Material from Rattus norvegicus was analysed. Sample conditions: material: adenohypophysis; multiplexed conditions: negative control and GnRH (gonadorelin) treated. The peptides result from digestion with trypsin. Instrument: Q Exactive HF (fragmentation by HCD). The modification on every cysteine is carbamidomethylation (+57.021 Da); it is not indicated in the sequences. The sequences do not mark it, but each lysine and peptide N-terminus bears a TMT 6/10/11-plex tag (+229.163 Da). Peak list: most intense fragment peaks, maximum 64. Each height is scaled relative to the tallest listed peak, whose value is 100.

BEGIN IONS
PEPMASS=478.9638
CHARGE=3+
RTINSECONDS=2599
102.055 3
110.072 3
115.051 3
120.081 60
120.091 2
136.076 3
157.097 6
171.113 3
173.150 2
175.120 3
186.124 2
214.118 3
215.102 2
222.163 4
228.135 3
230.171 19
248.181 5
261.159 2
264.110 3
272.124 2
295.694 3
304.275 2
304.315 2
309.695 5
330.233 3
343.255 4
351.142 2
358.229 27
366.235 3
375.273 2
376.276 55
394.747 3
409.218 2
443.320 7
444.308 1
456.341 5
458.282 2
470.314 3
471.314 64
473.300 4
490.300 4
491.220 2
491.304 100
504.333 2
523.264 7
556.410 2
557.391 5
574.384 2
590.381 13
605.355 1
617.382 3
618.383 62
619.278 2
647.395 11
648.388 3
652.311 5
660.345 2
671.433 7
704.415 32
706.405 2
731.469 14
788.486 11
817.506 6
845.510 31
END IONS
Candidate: QIFLGGVDK [firm]
Modified residues: only the fixed ones
Chemical formula: C61[13C]8H113N13[15N]2O17
Monoisotopic mass: 1433.8648 Da
Error: +3.3 ppm
Cleavages seen: 8 of 8
Identified fragments:
  491.304 y2
  471.314 b2
  618.383 b3
  120.081 imm F
  376.276 y1
  704.415 y5
  845.510 b6
  358.229 b1
  230.171 intact tag
  731.469 b4
  788.486 b5
  647.395 y4
  443.320 a2
  157.097 int(GV)
  817.506 y6
  228.135 int(LGG)
  214.118 int(GGV)
  330.233 a1
  171.113 int(LG)
  115.051 int(GG)
  215.102 int(VD)
  272.124 int(GVD)
  261.159 int(IF)
Probably mixed in: IITNLENAYR (3+, m/z 479.28): y1 175.120, y3 409.218, b2 456.341, y4 523.264, b3 557.391, y5 652.311, b4 671.433